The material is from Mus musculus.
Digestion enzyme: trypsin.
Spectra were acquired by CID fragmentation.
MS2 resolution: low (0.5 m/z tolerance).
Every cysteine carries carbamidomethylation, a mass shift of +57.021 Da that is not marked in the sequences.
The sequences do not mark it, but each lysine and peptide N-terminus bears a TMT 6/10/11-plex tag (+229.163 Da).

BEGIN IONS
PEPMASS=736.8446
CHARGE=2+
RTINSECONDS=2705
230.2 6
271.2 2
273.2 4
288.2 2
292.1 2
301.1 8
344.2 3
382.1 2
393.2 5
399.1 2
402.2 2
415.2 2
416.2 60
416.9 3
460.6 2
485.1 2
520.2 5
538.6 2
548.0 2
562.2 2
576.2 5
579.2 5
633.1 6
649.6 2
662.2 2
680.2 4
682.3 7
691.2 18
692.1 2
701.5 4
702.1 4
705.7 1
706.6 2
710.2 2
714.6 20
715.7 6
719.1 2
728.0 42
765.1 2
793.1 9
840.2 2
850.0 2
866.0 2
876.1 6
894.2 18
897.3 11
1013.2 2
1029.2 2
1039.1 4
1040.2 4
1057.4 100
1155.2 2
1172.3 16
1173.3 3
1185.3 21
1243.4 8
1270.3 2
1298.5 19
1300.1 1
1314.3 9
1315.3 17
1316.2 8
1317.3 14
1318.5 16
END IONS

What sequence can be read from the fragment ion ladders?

Precursor record: m/z 736.8446 | charge 2+ | neutral mass 1471.675 Da.

y series read C-terminus first; origin at water plus a proton (19.018):
y? 579.2: +560.2 = an unresolved gap
y? 680.2: +101.0 = T
y? 897.3: +217.1 = tentatively C(+57.02) + G, order unknown
y? 1057.4: +160.1 = C(+57.02)
y? 1172.3: +114.9 = D
From the last y ion up to MH+: 300.4 = A with the terminal +229.16

Series: b; read from: N-terminus; start: a proton (1.007):
b1 301.1: +300.1 = A with the terminal +229.16
b3 576.2: +275.1 = tentatively C(+57.02) + D, or F + Q, or M(+15.99) + Q, order unknown
b4 633.1: +56.9 = G
b5 793.1: +160.0 = C(+57.02)
b6 894.2: +101.1 = T
b8 1185.3: +291.1 = tentatively C(+57.02) + M, or Q + Y, order unknown
b9 1298.5: +113.2 = L/I
The gap from the last b ion to the whole peptide (MH+, less water) is 156.2, which corresponds to R

Partial sequence: ADCGCT[gap 291.1]LR. Any L could be I.

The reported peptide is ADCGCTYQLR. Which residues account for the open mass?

- YQ: calculated 291.122, observed 291.1
Calculated mass 1471.675 Da; observed 1471.675 Da.

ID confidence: high, 99%
Interpreted peaks: y4 at 579.2 | y5 at 680.2 | y7 at 897.3 | y8 at 1057.4 | y9 at 1172.3 | b1 at 301.1 | b3 at 576.2 | b4 at 633.1 | b5 at 793.1 | b6 at 894.2 | b8 at 1185.3 | b9 at 1298.5 | y4-NH3 at 562.2 | y5-H2O at 662.2 | a1 at 273.2 | y3 or b2 at 416.2 | prec-H2O++ at 728.0 | y9 isotope at 1173.3